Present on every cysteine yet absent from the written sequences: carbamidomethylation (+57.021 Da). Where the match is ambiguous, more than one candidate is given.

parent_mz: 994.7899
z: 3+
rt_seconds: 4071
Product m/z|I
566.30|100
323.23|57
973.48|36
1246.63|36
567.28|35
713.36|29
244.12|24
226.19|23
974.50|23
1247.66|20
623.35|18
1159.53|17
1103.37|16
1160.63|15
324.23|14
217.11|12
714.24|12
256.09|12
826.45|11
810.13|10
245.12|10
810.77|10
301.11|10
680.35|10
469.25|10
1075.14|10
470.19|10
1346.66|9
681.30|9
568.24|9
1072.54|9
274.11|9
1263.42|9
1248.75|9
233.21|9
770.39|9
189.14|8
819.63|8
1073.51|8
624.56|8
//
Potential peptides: no reliable match
Neutral mass: 2981.348 Da

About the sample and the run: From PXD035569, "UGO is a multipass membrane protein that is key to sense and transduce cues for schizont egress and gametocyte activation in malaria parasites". Taxon: Plasmodium berghei ANKA. Recorded for this sample: strain: ANKA; material: purified gametocytes; extract: co-immunoprecipitation, on-bead trypsin digest. The protease used was trypsin. Instrument | Orbitrap Fusion Lumos. Fragments were measured at unit resolution, so match them within 0.5 m/z.